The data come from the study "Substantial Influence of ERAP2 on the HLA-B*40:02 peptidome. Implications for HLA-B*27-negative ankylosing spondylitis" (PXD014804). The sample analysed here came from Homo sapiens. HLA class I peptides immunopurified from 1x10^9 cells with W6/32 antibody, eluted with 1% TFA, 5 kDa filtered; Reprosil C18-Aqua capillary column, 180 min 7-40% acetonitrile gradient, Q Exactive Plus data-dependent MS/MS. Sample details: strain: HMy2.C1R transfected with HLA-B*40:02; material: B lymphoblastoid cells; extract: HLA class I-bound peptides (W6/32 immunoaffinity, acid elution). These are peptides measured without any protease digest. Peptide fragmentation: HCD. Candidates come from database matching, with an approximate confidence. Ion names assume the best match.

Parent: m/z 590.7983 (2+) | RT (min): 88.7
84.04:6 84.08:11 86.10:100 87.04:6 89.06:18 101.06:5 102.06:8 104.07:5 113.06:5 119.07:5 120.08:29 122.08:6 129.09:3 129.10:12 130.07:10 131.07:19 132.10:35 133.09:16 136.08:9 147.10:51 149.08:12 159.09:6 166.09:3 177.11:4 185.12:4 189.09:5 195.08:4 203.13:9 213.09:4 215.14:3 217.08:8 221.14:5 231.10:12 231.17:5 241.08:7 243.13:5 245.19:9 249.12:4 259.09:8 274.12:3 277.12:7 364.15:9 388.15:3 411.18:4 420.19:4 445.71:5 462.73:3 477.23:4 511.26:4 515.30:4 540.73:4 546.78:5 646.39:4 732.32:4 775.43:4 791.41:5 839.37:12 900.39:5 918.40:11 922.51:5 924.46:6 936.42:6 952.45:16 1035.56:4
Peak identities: 84.04 immonium E-H2O | 84.08 immonium K-NH3 | 86.10 immonium L/I | 102.06 a1 | 120.08 immonium F | 132.10 y1 | 159.09 immonium W | 231.10 a2 | 241.08 b2-H2O | 245.19 y2 | 249.12 internal-EF-CO | 259.09 b2 | 274.12 internal-SW | 277.12 internal-EF | 388.15 b3-H2O | 515.30 internal-KSWL | 646.39 y5 | 732.32 b6-H2O | 775.43 y6 | 918.40 b7-H2O | 922.51 y7 | 936.42 b7
Best candidate: EEFEKSWLL, 0.99
Mods: none | Formula: C56H81N11O17 | Matched intensity: 46% | Protein: Tetratricopeptide repeat protein 21B (TTC21B, Q7Z4L5) | Protein's organism: Homo sapiens | Precursor neutral mass: 1179.582 Da | Residues the ladder does not order: K5-W7